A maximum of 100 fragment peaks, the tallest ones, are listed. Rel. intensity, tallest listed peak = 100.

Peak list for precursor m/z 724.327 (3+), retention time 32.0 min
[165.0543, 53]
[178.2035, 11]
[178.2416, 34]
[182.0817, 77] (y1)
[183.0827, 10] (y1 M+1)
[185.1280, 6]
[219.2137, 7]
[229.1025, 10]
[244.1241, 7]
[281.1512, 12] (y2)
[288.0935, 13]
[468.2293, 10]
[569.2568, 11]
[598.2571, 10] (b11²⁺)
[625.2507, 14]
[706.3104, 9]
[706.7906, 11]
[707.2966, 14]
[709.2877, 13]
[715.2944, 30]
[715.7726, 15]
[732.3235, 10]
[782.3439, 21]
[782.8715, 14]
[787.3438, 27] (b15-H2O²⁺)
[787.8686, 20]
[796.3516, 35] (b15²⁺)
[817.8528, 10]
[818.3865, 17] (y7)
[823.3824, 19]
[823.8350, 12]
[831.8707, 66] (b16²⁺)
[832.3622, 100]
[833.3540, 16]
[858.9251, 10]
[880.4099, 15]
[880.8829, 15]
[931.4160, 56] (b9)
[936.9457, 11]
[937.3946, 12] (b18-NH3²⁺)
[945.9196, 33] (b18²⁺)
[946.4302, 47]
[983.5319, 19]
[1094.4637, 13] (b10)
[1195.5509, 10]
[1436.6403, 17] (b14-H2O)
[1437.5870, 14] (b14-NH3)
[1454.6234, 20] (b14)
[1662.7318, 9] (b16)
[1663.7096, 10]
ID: KGDGTEDEVYTASTHAPMVY
Certainty: 90%
PTMs: none; Chemical formula: C93H139N23O35S; Explained intensity: 40%; Bond coverage: 9 of 19; Measured neutral mass: 2169.959 Da; Residues whose order the peaks leave open: K1-V9, A12-S13, P17-M18

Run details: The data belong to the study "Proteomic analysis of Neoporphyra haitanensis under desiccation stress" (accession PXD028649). Origin (species): Pyropia haitanensis. The peptides result from digestion with trypsin. Fragment spectra were generated by HCD and measured on Orbitrap Fusion Lumos.